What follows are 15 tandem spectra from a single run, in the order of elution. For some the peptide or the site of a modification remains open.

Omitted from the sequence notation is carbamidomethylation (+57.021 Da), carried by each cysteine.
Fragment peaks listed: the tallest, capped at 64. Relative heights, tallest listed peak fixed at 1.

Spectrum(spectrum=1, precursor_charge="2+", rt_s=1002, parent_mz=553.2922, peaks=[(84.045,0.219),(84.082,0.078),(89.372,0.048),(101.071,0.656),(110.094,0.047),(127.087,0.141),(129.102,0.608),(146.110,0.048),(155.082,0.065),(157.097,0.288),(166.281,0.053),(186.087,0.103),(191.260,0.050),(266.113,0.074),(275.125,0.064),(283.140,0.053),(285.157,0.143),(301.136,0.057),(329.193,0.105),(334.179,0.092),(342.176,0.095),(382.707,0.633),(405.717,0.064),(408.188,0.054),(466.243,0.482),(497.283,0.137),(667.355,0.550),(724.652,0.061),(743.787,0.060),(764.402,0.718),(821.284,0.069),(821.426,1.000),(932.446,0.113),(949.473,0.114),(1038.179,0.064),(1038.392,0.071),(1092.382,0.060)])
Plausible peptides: no peptide assigned

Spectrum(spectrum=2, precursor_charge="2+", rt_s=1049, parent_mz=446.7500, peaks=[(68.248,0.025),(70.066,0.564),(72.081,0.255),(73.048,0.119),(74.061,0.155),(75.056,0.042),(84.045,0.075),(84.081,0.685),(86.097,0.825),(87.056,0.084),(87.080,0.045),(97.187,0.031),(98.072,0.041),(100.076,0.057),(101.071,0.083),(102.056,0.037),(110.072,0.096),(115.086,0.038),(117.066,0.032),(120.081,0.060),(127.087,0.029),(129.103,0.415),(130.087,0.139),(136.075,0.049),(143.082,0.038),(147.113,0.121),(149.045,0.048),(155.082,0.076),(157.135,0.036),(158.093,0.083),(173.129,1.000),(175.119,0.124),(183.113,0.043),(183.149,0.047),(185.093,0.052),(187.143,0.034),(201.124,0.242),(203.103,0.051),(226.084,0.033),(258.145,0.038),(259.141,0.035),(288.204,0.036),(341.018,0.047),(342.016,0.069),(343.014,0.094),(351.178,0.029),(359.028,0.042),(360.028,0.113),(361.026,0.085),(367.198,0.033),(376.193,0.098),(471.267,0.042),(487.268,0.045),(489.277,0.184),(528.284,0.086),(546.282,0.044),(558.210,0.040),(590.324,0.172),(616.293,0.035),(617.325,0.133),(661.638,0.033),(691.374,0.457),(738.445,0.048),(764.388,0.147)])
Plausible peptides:
1) KFAEELR, 0.90
Fragment ions: imm(L/I) at 86.097, imm(K-NH3) at 84.081, y6 at 764.388, y5 at 617.325, y1 at 175.119, y4-H2O at 528.284, y1-NH3 at 158.093, imm(E-H2O) at 84.045, imm(F) at 120.081, y4 at 546.282, imm(E) at 102.056, y2 at 288.204, b2-NH3 at 259.141, b6-NH3++ at 351.178
Further peaks fit a co-eluting peptide: SITTLSNR (2+, m/z 446.25): b2 at 201.124, y3 at 376.193, y4 at 489.277, y5 at 590.324, y6 at 691.374

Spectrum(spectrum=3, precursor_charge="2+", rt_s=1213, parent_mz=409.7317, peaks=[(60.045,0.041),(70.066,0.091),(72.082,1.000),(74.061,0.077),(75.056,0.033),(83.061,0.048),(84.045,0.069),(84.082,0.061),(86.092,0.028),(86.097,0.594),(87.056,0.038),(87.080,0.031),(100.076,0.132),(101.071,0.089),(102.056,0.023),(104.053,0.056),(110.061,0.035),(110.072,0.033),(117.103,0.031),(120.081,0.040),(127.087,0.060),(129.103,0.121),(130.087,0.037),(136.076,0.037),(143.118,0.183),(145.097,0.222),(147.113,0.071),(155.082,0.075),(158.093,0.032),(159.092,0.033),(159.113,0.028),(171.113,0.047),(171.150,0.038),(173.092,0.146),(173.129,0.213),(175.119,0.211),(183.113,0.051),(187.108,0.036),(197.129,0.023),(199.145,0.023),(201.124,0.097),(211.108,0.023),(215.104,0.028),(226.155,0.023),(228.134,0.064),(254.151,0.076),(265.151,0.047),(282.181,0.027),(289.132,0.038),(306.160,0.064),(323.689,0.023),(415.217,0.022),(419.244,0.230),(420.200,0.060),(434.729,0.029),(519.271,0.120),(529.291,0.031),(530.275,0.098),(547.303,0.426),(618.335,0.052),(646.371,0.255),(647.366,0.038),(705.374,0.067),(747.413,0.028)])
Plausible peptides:
1) ATVQLMR, 0.98
Fragment ions: imm(V) at 72.082, imm(L/I) at 86.097, y4 at 547.303, y5 at 646.371, y3 at 419.244, a2 at 145.097, internal TV-CO at 173.129, y1 at 175.119, b2 at 173.092, y4-NH3 at 530.275, internal TV at 201.124, imm(Q) at 101.071, imm(T) at 74.061, b3-H2O at 254.151, b2-H2O at 155.082, imm(Q-NH3) at 84.045, internal VQ at 228.134, y2 at 306.160, imm(M) at 104.053, internal TV-H2O at 183.113, y2-NH3 at 289.132, y1-NH3 at 158.093, y4-H2O at 529.291, y6 at 747.413, y5++ at 323.689

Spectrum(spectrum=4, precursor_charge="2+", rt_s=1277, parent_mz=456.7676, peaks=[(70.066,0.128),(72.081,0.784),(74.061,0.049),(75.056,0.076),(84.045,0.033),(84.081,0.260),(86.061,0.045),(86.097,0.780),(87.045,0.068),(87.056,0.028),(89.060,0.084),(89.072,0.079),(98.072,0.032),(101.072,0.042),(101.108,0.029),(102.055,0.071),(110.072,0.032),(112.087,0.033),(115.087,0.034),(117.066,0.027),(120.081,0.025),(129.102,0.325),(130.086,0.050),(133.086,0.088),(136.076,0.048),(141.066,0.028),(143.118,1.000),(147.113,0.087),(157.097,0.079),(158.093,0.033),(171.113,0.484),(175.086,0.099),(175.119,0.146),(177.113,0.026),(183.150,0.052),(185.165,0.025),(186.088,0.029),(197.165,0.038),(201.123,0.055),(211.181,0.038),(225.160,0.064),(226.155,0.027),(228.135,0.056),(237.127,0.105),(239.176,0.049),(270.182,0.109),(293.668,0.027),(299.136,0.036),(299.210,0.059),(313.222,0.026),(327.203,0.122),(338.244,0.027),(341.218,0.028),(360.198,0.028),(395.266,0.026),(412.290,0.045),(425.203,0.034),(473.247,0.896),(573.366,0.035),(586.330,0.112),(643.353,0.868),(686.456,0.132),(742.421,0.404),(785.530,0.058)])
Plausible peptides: not identified

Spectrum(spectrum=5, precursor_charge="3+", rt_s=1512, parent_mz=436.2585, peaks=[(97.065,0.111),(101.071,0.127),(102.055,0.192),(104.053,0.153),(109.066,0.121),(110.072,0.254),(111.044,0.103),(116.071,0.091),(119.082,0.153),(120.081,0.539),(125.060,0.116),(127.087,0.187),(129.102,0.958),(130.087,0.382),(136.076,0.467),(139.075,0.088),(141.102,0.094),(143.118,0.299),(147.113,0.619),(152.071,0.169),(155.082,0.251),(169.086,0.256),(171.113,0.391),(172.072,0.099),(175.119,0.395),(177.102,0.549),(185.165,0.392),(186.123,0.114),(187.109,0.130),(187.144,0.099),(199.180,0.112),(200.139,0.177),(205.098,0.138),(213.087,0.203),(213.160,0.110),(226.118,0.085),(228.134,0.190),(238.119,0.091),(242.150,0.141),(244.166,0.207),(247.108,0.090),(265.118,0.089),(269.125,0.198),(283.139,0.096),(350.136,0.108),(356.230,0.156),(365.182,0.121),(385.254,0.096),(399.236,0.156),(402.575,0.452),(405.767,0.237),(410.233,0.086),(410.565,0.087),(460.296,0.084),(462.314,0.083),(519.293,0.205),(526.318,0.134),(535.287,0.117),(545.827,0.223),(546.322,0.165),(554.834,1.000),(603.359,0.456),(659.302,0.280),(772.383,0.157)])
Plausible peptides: no confident match

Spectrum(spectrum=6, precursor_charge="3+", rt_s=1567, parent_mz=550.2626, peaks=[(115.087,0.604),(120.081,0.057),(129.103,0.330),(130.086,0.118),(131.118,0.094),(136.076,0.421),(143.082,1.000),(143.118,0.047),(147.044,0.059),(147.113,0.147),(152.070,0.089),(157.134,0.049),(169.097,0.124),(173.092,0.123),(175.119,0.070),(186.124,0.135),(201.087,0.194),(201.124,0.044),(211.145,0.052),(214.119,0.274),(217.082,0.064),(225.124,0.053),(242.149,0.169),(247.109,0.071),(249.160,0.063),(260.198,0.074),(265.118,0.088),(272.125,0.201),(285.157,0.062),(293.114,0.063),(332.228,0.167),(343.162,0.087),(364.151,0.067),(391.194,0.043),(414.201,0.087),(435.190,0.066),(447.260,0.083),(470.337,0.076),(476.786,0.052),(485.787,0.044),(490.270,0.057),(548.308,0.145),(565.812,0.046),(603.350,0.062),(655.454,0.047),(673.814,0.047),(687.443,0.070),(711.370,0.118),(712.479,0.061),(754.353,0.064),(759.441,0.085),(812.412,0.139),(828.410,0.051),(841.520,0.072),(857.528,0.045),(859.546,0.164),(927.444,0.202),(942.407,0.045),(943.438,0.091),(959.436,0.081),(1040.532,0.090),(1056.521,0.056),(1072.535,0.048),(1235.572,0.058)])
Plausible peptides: unknown

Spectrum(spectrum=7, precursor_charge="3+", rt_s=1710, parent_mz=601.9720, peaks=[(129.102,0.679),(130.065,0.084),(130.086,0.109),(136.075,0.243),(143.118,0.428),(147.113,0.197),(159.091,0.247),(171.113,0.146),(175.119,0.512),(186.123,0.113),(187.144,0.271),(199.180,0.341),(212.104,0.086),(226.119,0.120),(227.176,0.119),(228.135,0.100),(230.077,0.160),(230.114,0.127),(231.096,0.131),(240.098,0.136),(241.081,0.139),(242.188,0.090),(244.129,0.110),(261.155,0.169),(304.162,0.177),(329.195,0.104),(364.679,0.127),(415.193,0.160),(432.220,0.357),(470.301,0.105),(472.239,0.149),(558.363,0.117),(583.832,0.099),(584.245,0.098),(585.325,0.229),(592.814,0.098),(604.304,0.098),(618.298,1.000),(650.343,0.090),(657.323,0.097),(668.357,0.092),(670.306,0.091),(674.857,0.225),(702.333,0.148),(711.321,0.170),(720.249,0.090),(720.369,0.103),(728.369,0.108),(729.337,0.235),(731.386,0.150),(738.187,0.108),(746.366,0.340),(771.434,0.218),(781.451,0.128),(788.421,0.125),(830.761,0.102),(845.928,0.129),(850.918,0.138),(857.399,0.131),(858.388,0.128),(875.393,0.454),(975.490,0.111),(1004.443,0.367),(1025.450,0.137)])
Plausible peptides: no reliable match

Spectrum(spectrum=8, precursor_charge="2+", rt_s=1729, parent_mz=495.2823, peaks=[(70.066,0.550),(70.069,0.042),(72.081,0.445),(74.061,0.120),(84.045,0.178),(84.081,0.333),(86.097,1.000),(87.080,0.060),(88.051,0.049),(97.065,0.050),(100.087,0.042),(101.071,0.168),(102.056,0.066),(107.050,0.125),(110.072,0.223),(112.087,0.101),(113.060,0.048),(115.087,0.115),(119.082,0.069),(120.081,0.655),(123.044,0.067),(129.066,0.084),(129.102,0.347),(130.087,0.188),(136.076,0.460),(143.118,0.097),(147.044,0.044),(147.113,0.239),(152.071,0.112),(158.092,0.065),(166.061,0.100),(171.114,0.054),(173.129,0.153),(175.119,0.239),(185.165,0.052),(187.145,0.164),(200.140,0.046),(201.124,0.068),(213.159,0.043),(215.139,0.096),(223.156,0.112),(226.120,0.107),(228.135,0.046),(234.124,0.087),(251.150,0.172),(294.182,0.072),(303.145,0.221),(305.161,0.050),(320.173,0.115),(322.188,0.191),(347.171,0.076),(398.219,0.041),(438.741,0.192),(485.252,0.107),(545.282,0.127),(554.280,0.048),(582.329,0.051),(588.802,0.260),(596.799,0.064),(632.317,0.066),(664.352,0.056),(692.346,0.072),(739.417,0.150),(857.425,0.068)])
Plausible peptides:
1) LHFAQVFK, 0.80
2) other, 0.20
Fragment ions: imm(L/I) at 86.097, imm(F) at 120.081, imm(V) at 72.081, y1-H2O at 129.102, imm(K-NH3) at 84.081, y1 at 147.113, imm(H) at 110.072, y7++ at 438.741, y1-NH3 at 130.087, imm(Q-NH3) at 84.045, b2 at 251.150, imm(Q) at 101.071, y6 at 739.417, a2 at 223.156, internal FAQ at 347.171, y2 at 294.182, b3 at 398.219

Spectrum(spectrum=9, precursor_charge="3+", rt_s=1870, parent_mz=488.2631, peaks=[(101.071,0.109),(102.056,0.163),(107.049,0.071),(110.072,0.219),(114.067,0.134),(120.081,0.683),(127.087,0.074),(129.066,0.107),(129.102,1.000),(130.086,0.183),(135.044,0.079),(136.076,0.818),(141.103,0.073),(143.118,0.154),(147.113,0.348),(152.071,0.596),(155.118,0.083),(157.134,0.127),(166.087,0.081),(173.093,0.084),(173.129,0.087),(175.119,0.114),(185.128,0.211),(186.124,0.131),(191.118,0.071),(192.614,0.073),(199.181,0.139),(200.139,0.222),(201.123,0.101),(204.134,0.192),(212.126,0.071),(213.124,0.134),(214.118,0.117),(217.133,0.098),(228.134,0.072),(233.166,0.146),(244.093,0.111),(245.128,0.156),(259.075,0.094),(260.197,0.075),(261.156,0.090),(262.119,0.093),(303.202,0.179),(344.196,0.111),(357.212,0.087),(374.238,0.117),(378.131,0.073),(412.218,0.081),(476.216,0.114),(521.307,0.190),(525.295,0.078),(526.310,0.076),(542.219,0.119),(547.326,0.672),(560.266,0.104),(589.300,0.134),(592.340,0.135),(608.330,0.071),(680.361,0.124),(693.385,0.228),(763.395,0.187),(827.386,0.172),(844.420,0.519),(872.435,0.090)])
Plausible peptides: unknown

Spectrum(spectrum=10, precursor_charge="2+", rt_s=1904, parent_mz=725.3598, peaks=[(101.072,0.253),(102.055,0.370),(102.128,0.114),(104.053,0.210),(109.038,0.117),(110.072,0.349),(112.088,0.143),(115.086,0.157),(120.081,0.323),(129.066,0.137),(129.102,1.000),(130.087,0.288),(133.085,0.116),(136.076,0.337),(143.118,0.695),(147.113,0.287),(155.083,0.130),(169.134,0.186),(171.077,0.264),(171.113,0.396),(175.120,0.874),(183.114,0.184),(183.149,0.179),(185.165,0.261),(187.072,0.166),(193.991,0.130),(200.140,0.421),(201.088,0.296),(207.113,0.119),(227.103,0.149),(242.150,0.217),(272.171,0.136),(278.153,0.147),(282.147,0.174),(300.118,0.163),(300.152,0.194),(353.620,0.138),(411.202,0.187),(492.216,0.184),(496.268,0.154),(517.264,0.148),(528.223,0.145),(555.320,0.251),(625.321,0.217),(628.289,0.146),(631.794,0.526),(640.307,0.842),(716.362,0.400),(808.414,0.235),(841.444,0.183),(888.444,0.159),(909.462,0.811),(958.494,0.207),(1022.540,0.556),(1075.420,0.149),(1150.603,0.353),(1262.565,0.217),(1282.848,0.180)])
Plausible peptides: unassigned

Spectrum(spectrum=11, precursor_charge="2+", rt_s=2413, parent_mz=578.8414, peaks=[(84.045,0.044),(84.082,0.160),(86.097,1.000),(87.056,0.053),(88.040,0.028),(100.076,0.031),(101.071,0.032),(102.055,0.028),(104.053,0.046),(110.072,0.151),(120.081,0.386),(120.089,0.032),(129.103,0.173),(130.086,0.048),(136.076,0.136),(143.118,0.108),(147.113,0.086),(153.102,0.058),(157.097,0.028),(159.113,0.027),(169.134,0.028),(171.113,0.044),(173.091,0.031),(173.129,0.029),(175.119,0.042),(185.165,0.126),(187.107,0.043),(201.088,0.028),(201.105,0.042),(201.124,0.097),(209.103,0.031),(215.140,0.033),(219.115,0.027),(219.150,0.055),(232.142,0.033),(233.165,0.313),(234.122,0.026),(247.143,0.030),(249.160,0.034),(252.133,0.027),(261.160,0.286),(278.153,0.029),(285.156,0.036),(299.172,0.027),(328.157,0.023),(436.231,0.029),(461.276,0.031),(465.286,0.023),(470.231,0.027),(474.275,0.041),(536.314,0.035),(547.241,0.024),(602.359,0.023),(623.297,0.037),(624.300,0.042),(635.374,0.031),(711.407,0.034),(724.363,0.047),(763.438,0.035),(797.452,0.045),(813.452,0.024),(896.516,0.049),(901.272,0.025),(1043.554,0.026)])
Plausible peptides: unidentified

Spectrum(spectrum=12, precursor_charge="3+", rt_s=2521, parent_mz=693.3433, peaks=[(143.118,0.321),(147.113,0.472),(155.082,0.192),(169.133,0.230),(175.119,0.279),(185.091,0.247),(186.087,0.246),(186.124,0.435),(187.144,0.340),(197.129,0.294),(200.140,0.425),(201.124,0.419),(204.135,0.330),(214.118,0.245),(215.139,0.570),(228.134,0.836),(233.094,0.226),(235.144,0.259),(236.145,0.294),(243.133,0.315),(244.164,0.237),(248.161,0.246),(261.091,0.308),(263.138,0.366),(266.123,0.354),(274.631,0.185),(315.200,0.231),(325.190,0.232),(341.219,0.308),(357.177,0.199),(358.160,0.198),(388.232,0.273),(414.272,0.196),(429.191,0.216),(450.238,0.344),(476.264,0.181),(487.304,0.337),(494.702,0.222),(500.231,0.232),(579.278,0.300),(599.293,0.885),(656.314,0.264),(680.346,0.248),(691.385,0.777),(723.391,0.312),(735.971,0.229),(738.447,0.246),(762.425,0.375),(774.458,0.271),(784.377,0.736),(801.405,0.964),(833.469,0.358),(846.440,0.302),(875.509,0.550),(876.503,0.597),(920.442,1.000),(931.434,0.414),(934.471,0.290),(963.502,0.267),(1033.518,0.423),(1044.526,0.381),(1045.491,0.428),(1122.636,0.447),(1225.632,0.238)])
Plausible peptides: unknown

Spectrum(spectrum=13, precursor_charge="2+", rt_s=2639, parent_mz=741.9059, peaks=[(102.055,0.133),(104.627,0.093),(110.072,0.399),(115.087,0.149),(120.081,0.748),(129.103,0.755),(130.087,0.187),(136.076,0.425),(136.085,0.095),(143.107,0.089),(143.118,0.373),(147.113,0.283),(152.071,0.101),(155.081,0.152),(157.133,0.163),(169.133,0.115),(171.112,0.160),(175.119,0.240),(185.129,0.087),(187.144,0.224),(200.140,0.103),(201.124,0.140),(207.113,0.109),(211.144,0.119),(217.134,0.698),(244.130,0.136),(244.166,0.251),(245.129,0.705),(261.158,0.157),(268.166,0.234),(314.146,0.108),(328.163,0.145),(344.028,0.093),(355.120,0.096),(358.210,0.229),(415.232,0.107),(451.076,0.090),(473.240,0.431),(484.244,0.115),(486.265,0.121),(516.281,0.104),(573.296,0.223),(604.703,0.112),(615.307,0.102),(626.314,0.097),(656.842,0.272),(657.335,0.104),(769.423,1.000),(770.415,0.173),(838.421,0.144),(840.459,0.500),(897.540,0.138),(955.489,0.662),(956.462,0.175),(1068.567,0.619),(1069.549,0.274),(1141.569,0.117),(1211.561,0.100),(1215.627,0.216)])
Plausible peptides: no confident match

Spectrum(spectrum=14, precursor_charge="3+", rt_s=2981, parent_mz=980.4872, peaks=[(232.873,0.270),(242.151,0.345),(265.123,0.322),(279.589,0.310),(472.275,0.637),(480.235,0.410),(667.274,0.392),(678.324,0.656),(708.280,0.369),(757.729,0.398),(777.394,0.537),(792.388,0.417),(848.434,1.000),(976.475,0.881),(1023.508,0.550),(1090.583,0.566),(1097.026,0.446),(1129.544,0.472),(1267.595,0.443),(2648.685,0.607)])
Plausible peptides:
1) ITKEIQDGDFFENEALLQAVENCKK, 0.60
2) other, 0.40
Fragment ions: y7 at 848.434, y8 at 976.475, y5 at 678.324, b4 at 472.275, y6 at 777.394, b10-H2O at 1129.544, y8-NH3++ at 480.235, internal IQ at 242.151

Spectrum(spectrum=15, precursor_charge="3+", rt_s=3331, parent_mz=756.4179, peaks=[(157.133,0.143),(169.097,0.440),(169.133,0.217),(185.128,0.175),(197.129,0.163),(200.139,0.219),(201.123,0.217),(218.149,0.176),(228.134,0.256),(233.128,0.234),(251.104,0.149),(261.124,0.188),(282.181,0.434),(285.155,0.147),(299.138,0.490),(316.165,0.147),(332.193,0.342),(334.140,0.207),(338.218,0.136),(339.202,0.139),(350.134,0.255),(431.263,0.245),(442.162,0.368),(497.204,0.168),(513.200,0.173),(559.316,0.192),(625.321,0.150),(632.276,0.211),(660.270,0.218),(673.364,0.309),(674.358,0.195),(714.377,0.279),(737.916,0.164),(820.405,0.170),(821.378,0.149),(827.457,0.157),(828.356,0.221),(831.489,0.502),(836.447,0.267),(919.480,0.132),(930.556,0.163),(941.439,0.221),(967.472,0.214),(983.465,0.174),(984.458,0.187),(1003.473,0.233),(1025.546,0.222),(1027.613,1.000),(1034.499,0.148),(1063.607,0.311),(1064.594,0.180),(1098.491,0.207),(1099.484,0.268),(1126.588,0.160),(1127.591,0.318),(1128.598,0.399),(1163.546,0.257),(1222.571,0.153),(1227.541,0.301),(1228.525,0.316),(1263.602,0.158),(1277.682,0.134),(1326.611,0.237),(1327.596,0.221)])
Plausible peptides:
1) TAISQNVLYSYPVSVNILGTK, 0.75
2) other, 0.25
Fragment ions: y10 at 1027.613, y8 at 831.489, b7 at 714.377, y4-NH3++ at 201.123, y9 at 930.556, b8 at 827.457

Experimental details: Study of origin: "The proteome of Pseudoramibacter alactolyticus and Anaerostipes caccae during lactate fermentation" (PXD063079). The study's record names Anaerostipes caccae and Pseudoramibacter alactolyticus. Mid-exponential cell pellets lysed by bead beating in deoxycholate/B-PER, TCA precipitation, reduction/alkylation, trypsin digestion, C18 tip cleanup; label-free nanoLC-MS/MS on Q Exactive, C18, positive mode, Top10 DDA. The protein sample was treated with trypsin for digestion. Fragmentation was carried out by HCD, with Q Exactive as the instrument.